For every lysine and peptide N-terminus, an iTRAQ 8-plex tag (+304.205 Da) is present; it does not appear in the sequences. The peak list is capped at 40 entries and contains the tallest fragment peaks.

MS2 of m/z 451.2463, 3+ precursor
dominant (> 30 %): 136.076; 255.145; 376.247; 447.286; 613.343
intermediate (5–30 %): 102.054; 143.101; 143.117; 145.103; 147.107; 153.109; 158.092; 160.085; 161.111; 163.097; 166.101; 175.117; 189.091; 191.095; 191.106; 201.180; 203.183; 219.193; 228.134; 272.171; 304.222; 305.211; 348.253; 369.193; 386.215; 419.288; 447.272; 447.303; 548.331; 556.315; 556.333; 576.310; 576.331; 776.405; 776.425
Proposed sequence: AAEYGGINPR - confident, 99%
Theoretical neutral mass: 1350.7199 Da; Error: -2.1 ppm; Explained intensity: 69%; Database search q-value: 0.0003; Protein's organism: Thermococcus eurythermalis; Residues whose order the peaks leave open: G6-I7
Peak assignments: 175.117 = y1 | 272.171 = y2 | 386.215 = y3 | 556.315 = y5 | 613.343 = y6 | 776.405 = y7 | 376.247 = b1 | 447.286 = b2 | 576.331 = b3 | 158.092 = y1-NH3 | 255.145 = y2-NH3 | 369.193 = y3-NH3 | 348.253 = a1 | 419.288 = a2 | 548.331 = a3 | 228.134 = int. IN | 102.054 = Imm-E | 136.076 = Imm-Y | 305.211 = tag ion

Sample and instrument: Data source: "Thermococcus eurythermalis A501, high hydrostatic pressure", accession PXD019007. The biological material was derived from Thermococcus eurythermalis. Cells lysed in urea/thiourea/CHAPS, reduced, alkylated, acetone precipitated, trypsin digested, 8-plex iTRAQ labelled, pooled, SCX fractionated into 20 fractions; nano-LC C18 35 min gradient, TripleTOF 5600 IDA. Sample conditions: strain: A501; material: cells; medium: Thermococcales rich medium; genome: CP008887-CP008888. The digestion used trypsin. Measurements were performed with TripleTOF 5600 as the instrument.